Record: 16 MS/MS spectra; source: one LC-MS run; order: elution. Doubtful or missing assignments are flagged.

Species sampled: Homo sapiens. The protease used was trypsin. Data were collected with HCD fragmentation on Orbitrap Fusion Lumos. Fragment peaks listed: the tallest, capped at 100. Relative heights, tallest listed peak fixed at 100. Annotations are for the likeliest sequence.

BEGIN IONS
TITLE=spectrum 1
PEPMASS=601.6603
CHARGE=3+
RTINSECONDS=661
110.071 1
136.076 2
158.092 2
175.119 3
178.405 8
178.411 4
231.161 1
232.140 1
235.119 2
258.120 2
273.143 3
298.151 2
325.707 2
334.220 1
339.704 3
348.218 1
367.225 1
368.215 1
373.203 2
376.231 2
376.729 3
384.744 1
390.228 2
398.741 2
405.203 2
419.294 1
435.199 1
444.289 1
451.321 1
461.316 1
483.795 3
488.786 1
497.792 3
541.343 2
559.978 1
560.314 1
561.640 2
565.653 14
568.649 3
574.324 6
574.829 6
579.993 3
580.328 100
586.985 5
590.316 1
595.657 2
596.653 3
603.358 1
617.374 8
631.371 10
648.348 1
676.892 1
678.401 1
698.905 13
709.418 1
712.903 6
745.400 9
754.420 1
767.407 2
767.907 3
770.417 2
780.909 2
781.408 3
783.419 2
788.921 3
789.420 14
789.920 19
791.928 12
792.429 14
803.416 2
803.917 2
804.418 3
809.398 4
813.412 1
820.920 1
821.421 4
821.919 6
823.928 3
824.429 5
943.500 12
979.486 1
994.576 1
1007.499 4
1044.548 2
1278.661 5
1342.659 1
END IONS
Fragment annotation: 175.119 (y1), 232.140 (y2), 809.398 (y7), 405.203 (y7^2), 1007.499 (y9), 1342.659 (y12), 461.316 (b1), 231.161 (b1^2), 348.218 (b3^2), 398.741 (b4^2), 994.576 (b6), 497.792 (b6^2), 574.829 (b8^2), 631.371 (b9^2), 712.903 (b10^2), 158.092 (y1-17), 648.348 (y6-64), 745.400 (y7-64), 373.203 (y7-64^2), 943.500 (y9-64), 1044.548 (y10-64), 1278.661 (y12-64), 541.343 (b2-17), 678.401 (b3-17), 339.704 (b3-17^2), 390.228 (b4-17^2), 488.786 (b6-18^2), 580.328 (prec-64^3), 595.657 (prec-18^3), 110.071 (H immonium), 136.076 (Y immonium)
Hits: {"(tmtpro)-RPHTPTPGIYM(ox)GR": "99%"}

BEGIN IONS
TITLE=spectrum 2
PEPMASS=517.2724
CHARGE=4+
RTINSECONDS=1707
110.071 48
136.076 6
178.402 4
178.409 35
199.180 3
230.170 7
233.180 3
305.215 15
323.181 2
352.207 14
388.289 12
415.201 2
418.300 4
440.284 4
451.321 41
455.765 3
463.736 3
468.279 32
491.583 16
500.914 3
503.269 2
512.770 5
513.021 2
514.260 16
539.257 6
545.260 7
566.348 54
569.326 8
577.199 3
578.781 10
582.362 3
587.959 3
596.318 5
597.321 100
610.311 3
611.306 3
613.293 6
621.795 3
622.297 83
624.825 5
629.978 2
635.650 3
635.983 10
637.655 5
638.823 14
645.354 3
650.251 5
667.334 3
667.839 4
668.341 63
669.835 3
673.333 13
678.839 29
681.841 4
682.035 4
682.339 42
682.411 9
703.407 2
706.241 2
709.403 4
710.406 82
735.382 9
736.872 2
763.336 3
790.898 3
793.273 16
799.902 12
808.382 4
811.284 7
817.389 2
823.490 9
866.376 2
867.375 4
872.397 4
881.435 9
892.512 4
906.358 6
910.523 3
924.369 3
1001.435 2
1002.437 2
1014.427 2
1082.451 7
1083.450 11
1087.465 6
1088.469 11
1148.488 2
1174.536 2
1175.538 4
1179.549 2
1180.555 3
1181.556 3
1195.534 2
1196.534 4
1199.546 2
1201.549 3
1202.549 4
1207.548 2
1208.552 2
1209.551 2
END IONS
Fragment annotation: 451.321 (y1), 566.348 (y2), 703.407 (y3), 352.207 (y3^2), 503.269 (y7^2), 578.781 (y8^2), 622.297 (y9^2), 415.201 (y9^3), 678.839 (y10^2), 735.382 (y11^2), 799.902 (y12^2), 468.279 (b1), 597.321 (b2), 710.406 (b3), 823.490 (b4), 910.523 (b5), 808.382 (b12^2), 613.293 (y9-18^2), 669.835 (y10-18^2), 790.898 (y12-18^2), 892.512 (b5-18), 440.284 (a1), 569.326 (a2), 682.411 (a3), 512.770 (prec-18^4), 513.021 (prec-17^4), 110.071 (H immonium), 136.076 (Y immonium), 305.215 (intact tag)
Hits: {"(tmtpro)-YELISETGGSHDK(tmtpro), carrying a sodium ion in place of a proton (+21.982 Da) at an undetermined site": "90%"}

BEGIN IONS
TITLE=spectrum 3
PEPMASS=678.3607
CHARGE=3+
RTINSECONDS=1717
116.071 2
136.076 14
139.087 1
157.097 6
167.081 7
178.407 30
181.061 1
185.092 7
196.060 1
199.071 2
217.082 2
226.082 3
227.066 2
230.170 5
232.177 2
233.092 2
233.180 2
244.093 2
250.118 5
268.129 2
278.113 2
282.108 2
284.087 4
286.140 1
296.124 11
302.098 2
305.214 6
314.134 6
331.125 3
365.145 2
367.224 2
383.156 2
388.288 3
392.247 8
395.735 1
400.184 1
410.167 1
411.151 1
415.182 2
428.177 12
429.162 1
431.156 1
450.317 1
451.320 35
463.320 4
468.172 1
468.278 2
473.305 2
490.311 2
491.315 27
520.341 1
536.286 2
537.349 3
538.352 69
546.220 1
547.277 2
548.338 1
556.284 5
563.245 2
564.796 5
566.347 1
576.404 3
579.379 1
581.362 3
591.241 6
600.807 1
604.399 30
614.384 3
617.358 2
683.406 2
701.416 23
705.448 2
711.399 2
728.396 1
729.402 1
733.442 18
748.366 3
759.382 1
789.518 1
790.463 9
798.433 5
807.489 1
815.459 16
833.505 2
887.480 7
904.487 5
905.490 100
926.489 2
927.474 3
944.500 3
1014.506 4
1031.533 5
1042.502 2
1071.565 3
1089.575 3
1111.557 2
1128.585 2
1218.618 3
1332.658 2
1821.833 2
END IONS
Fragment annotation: 451.320 (y1), 538.352 (y2), 701.416 (y3), 815.459 (y4), 944.500 (y5), 1031.533 (y6), 1128.585 (y7), 564.796 (y7^2), 392.247 (b1), 491.315 (b2), 604.399 (b3), 733.442 (b4), 790.463 (b5), 905.490 (b6), 1089.575 (b8), 1218.618 (b9), 1332.658 (b10), 520.341 (y2-18), 683.406 (y3-18), 798.433 (y4-17), 926.489 (y5-18), 927.474 (y5-17), 1014.506 (y6-17), 1111.557 (y7-17), 556.284 (y7-17^2), 473.305 (b2-18), 887.480 (b6-18), 1071.565 (b8-18), 463.320 (a2), 576.404 (a3), 705.448 (a4), 157.097 (internal PS-28), 167.081 (internal PS-18), 185.092 (internal PS), 199.071 (internal SE-18), 217.082 (internal SE), 226.082 (internal EN-18), 244.093 (internal EN), 250.118 (internal NY-28), 278.113 (internal NY), 284.087 (internal EGD-18), 296.124 (internal PSE-18), 302.098 (internal EGD), 314.134 (internal PSE), 331.125 (internal SEN), 365.145 (internal NYS), 415.182 (internal LEGD), 428.177 (internal PSEN), 429.162 (internal DPSE), 591.241 (internal PSENY), 136.076 (Y immonium), 305.214 (intact tag)
Hits: {"(tmtpro)-SVLEGDPSENYSK(tmtpro)": "99%"}

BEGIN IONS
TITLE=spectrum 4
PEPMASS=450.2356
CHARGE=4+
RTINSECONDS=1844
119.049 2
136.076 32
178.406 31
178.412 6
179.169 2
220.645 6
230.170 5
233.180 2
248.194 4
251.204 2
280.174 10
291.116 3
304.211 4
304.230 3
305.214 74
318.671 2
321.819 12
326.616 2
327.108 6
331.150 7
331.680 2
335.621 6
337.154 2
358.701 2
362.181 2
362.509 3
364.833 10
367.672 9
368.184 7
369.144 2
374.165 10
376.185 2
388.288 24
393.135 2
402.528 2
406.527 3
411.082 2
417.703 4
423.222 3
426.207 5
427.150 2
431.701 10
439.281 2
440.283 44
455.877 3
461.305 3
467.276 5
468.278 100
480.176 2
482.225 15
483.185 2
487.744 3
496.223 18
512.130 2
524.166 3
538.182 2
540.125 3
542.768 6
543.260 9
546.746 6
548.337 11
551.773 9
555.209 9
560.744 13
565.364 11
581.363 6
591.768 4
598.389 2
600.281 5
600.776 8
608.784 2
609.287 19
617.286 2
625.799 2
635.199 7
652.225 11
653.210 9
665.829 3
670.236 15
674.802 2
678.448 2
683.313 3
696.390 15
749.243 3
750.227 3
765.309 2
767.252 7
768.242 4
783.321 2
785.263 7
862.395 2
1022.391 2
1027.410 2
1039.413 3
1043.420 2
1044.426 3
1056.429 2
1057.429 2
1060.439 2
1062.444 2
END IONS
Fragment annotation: -
Hits: no reliable match

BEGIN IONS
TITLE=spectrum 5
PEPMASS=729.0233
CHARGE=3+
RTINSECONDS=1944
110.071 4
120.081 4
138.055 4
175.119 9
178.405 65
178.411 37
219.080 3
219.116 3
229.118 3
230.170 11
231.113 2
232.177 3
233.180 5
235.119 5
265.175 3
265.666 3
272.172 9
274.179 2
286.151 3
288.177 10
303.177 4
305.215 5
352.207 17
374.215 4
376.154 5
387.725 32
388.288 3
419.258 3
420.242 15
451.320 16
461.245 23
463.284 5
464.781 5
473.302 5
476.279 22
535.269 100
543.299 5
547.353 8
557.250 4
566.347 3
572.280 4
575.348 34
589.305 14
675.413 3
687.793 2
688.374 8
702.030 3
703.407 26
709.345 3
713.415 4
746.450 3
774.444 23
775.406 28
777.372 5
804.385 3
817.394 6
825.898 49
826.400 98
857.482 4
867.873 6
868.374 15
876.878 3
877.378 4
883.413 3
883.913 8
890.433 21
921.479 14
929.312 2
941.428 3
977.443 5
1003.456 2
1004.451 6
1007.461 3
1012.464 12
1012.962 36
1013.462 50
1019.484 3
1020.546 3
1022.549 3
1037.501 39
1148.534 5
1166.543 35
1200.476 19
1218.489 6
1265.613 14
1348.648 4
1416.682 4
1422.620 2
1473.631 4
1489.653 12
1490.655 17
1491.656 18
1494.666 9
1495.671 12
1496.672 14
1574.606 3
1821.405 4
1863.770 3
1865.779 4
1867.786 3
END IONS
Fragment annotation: -
Hits: none found

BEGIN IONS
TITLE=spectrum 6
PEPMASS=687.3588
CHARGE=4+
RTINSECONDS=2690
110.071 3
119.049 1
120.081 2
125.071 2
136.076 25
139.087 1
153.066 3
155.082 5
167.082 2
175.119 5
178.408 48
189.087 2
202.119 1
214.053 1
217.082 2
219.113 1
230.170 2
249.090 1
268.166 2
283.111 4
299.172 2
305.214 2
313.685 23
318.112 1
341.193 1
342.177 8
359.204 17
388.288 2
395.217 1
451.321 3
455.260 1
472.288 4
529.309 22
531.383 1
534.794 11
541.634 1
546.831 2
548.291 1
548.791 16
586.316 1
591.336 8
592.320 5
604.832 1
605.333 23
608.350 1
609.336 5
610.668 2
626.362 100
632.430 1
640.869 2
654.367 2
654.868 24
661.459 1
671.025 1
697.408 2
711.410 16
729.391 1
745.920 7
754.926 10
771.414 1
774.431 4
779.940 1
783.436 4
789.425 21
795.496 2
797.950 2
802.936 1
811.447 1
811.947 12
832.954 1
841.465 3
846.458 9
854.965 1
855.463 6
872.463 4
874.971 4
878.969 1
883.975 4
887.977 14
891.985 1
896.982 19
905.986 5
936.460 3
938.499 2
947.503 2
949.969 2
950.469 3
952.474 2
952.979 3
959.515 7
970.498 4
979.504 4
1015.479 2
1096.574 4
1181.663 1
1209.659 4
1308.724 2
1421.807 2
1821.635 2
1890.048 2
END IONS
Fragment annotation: 175.119 (y1), 359.204 (y3), 472.288 (y4), 529.309 (y5), 626.362 (y6), 313.685 (y6^2), 789.425 (y7), 395.217 (y7^2), 936.460 (y8), 217.082 (b2), 959.515 (b5), 1096.574 (b6), 548.791 (b6^2), 1209.659 (b7), 605.333 (b7^2), 1308.724 (b8), 654.868 (b8^2), 1421.807 (b9), 711.410 (b9^2), 754.926 (b10^2), 783.436 (b11^2), 811.947 (b12^2), 541.634 (b12^3), 855.463 (b13^2), 905.986 (b14^2), 979.504 (b15^2), 341.193 (y3-18), 342.177 (y3-17), 455.260 (y4-17), 608.350 (y6-18), 609.336 (y6-17), 771.414 (y7-18), 872.463 (y8-64), 745.920 (b10-18^2), 774.431 (b11-18^2), 802.936 (b12-18^2), 846.458 (b13-18^2), 896.982 (b14-18^2), 970.498 (b15-18^2), 189.087 (a2), 1181.663 (a7), 155.082 (internal PG), 249.090 (internal TM(ox)), 268.166 (internal PGL), 110.071 (H immonium), 120.081 (F immonium), 136.076 (Y immonium), 305.214 (intact tag)
Hits: {"SEFYK(tmtpro)HIVLSGGSTM(ox)YPGLPSR": "99%"}

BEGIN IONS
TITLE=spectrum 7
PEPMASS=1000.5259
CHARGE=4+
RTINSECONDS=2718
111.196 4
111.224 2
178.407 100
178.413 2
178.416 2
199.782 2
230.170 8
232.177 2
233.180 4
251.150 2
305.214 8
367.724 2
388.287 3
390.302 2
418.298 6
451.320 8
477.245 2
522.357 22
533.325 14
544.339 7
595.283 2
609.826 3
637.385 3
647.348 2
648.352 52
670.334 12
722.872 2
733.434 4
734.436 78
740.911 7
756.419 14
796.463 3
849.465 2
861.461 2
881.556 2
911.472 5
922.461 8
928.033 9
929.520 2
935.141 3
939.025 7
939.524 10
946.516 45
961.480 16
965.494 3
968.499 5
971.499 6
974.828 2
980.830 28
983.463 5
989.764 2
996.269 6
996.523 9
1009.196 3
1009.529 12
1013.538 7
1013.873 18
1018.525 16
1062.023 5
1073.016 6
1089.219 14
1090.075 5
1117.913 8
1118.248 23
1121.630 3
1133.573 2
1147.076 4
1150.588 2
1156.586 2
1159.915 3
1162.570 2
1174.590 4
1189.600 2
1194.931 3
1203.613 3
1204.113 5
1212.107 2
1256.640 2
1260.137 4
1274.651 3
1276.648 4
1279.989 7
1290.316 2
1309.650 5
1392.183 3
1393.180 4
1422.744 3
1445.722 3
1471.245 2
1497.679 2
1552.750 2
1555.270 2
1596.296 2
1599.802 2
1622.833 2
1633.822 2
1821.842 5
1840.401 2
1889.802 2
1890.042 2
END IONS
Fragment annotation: 451.320 (y1), 522.357 (y2), 637.385 (y3), 734.436 (y4), 367.724 (y4^2), 849.465 (y5), 946.516 (y6), 1422.744 (y10), 928.033 (y11^2), 1260.137 (y16^2), 1013.538 (y18^3), 1117.913 (y21^3), 418.298 (b1), 533.325 (b2), 648.352 (b3), 961.480 (b6), 740.911 (b8^2), 911.472 (b11^2), 1073.016 (b13^2), 935.141 (b16^3), 980.830 (b17^3), 1018.525 (b18^3), 1089.219 (b20^3), 1159.915 (b22^3), 390.302 (a1), 996.269 (prec-17^4), 251.150 (internal HI), 477.245 (internal PEHI), 796.463 (internal K(tmtpro)PEH), 305.214 (intact tag), 996.523 (prec-17^4 isotope), 1013.873 (y18^3 isotope), 1118.248 (y21^3 isotope)
Hits: {"(tmtpro)-IDDPTDSK(tmtpro)PEDWDK(tmtpro)PEHIPDPDAK(tmtpro) plus a sodium ion in place of a proton (+21.982 Da), site not determined": "90%"}

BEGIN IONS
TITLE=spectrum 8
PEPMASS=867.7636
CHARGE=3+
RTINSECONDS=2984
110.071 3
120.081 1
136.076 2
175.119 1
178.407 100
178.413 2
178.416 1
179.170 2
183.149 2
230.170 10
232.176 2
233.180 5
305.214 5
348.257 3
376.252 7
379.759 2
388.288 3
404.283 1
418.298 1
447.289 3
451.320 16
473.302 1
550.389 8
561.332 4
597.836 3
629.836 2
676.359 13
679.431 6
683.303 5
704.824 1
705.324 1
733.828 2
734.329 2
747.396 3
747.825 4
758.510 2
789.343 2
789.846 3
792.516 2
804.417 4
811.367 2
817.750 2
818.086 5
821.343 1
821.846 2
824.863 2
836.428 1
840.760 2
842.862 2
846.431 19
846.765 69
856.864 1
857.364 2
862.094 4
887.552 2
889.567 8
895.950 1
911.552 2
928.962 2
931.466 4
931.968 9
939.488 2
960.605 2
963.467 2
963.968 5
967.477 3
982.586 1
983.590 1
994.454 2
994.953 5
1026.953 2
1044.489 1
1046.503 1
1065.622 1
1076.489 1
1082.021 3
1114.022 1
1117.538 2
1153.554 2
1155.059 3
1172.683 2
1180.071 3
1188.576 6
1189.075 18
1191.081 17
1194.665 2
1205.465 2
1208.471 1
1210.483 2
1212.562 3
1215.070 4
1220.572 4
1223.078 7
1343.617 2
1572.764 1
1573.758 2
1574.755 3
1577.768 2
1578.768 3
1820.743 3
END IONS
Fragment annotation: -
Hits: unidentified

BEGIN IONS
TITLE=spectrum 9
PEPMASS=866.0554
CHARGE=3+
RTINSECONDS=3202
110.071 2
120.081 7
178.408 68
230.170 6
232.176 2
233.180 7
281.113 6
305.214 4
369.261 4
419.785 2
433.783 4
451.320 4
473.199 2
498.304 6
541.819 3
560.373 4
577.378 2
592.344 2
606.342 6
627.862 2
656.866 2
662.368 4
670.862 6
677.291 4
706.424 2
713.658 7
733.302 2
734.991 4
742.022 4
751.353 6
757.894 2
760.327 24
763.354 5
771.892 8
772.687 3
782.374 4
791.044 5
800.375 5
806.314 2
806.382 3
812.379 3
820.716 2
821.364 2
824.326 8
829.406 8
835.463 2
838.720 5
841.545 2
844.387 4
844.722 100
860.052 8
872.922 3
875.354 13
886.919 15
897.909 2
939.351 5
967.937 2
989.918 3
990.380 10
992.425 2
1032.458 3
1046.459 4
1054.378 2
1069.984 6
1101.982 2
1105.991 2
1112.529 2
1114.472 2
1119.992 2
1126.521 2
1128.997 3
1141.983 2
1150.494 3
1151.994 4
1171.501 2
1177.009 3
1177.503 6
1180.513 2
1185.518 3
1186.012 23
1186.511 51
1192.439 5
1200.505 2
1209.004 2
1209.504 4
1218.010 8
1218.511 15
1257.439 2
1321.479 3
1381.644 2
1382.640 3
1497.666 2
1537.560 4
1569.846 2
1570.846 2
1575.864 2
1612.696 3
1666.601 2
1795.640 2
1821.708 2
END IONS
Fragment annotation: -
Hits: not identified

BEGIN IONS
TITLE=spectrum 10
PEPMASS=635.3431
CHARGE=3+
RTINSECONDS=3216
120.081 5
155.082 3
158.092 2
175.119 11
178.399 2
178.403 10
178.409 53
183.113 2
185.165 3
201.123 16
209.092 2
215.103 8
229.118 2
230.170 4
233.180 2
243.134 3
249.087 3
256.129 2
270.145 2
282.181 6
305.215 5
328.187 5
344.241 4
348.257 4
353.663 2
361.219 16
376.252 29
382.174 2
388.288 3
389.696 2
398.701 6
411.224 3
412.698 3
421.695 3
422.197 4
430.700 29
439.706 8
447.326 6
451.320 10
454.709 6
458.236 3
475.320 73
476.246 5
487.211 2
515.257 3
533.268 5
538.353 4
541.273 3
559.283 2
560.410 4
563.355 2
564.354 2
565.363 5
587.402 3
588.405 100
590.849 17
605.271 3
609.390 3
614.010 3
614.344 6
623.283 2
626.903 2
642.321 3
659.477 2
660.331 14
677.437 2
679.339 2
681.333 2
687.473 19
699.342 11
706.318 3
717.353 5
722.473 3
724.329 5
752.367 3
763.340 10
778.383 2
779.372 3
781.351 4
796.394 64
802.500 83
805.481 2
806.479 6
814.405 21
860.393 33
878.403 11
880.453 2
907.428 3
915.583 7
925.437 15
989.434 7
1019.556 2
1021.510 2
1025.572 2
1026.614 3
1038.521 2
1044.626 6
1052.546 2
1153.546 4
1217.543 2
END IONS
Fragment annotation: -
Hits: no confident match

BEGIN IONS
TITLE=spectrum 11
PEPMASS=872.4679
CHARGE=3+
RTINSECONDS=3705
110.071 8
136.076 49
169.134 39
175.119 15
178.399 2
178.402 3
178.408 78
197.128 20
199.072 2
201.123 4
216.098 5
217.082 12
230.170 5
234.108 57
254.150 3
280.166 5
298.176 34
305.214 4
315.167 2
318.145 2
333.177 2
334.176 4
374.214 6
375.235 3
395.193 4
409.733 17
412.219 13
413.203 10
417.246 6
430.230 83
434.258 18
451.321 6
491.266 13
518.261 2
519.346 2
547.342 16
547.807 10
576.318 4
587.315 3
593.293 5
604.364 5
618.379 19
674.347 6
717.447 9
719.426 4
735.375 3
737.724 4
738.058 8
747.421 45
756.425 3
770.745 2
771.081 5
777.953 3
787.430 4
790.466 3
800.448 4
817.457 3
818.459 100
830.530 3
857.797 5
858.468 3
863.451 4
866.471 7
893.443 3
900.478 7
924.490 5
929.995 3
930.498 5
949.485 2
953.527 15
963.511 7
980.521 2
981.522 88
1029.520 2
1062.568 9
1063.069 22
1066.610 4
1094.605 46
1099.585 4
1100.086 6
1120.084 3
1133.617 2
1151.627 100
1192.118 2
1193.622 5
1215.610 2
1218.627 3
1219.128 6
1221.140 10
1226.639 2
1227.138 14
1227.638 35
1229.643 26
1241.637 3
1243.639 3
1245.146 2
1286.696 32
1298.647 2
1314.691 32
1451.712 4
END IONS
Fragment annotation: 175.119 (y1), 417.246 (y3), 756.425 (y6), 900.478 (y8), 1029.520 (y9), 893.443 (y16^2), 1063.069 (y19^2), 604.364 (b3), 717.447 (b4), 830.530 (b5), 858.468 (b13^2), 1100.086 (b18^2), 1221.140 (b20^2), 1451.712 (y13-17), 866.471 (prec-18^3), 305.214 (intact tag)
Hits: {"(tmtpro)-ADLLLSTQ(deam)PGREEGSPLELER": "45%", "(tmtpro)-ADLLLSTQPGREEGSPLELER picked at isotope +1": "15%"}

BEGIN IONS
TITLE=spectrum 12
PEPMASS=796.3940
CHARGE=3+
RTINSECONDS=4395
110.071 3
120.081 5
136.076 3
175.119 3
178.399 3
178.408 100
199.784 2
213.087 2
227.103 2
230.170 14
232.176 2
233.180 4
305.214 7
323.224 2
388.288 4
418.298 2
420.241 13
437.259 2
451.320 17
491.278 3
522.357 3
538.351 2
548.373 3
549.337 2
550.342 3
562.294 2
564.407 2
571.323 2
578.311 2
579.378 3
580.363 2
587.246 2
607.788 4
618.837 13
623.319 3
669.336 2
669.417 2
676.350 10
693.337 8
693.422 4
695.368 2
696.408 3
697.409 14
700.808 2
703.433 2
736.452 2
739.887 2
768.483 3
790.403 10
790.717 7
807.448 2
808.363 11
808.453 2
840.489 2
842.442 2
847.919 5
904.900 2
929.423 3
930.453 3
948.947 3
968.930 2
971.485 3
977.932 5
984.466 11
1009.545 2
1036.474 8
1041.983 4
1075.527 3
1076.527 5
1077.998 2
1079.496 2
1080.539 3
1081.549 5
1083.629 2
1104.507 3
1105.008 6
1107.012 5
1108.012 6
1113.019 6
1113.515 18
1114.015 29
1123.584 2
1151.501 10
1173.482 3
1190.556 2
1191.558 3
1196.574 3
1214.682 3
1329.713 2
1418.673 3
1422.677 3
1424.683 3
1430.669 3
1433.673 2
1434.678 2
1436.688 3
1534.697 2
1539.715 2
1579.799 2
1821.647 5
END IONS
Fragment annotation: -
Hits: unidentified

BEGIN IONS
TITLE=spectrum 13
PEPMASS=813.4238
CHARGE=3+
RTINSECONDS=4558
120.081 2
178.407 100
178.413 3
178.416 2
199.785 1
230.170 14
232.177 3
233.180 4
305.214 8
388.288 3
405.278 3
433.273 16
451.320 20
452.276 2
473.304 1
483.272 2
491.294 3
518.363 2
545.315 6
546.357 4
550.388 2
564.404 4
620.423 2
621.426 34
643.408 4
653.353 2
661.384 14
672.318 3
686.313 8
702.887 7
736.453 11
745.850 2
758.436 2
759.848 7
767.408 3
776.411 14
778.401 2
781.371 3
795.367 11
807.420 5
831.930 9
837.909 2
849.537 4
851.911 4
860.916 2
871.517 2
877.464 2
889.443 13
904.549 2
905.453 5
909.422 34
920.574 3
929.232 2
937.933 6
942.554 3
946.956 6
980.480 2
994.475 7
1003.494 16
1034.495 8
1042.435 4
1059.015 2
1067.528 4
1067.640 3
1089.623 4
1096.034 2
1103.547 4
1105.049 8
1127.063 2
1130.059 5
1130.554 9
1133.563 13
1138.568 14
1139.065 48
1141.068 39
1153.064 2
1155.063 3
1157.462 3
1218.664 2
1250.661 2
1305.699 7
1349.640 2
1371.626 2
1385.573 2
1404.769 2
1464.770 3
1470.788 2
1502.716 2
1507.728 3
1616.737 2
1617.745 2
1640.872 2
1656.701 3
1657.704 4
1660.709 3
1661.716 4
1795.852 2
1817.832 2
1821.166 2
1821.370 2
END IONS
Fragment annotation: 451.320 (y1), 564.404 (y2), 621.426 (y3), 736.453 (y4), 849.537 (y5), 920.574 (y6), 1067.640 (y7), 1218.664 (y8), 1305.699 (y9), 653.353 (y9^2), 1404.769 (y10), 702.887 (y10^2), 767.408 (y11^2), 831.930 (y12^2), 889.443 (y13^2), 946.956 (y14^2), 1003.494 (y15^2), 433.273 (b1), 546.357 (b2), 661.384 (b3), 776.411 (b4), 905.453 (b5), 1034.495 (b6), 1133.563 (b7), 1371.626 (b9), 1817.832 (b13), 452.276 (y6-17^2), 405.278 (a1), 518.363 (a2), 877.464 (a5), 807.420 (prec-18^3), 120.081 (F immonium), 305.214 (intact tag)
Hits: {"(tmtpro)-QLDDEEVSEFALDGLK(tmtpro) with a sodium ion in place of a proton (+21.982 Da) (unlocalised)": "90%"}

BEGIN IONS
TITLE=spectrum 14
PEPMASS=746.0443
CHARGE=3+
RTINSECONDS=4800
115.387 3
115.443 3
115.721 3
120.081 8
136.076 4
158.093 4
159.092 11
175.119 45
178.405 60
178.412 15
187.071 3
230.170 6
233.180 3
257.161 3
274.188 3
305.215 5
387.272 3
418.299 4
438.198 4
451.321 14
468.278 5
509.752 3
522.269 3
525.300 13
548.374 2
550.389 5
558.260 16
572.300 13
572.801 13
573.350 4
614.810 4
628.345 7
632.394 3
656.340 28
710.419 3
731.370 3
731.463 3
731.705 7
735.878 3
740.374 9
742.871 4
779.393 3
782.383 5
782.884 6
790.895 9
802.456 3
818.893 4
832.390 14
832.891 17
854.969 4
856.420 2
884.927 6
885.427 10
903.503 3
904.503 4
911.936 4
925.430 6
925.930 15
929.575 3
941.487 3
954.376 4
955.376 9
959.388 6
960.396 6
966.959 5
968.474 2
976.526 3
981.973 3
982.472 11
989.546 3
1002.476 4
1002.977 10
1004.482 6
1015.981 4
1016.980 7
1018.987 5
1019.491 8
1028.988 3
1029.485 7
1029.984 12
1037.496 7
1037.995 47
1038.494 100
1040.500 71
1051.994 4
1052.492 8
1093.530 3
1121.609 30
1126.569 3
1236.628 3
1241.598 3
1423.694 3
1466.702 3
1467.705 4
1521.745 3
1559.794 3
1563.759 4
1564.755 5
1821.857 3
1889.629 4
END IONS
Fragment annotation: -
Hits: none found

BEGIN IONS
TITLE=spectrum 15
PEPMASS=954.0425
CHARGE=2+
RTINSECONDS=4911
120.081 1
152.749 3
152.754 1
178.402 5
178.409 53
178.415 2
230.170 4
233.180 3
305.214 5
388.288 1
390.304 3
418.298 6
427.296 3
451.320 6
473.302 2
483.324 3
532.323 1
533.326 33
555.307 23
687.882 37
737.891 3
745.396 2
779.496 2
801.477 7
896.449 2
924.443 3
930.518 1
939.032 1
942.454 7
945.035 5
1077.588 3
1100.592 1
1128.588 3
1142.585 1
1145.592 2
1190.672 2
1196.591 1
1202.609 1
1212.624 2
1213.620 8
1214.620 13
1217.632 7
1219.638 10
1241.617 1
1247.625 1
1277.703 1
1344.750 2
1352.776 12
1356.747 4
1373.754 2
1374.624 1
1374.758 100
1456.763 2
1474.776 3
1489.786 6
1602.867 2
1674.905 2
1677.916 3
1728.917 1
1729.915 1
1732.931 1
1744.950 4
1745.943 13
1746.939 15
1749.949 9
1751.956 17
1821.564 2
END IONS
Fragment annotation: 451.320 (y1), 779.496 (y4), 930.518 (y5), 1077.588 (y6), 1190.672 (y7), 1277.703 (y8), 1374.758 (y9), 687.882 (y9^2), 1489.786 (y10), 745.396 (y10^2), 418.298 (b1), 533.326 (b2), 1128.588 (b7), 1456.763 (b10), 1356.747 (y9-18), 390.304 (a1), 1100.592 (a7), 945.035 (prec-18^2), 120.081 (F immonium), 305.214 (intact tag)
Hits: {"(tmtpro)-LDPSIFESLQK(tmtpro), carrying a sodium ion in place of a proton (+21.982 Da) at an undetermined site": "90%"}

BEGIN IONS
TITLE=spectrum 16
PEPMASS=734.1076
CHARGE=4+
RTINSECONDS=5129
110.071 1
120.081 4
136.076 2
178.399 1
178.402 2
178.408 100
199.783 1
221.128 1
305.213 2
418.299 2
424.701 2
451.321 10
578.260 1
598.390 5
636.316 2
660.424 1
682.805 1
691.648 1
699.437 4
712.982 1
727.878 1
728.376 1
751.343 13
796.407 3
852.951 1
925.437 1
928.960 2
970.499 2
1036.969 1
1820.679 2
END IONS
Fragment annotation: 451.321 (y1), 598.390 (y2), 699.437 (y3), 727.878 (y10^2), 796.407 (y11^2), 852.951 (y12^2), 636.316 (b3), 751.343 (b4), 110.071 (H immonium), 120.081 (F immonium), 136.076 (Y immonium), 305.213 (intact tag), 728.376 (y10^2 isotope)
Hits: {"(tmtpro)-ESDDPM(ox)AYIHFTAEGEVTFK(tmtpro) with a sodium ion in place of a proton (+21.982 Da) (unlocalised)": "40%"}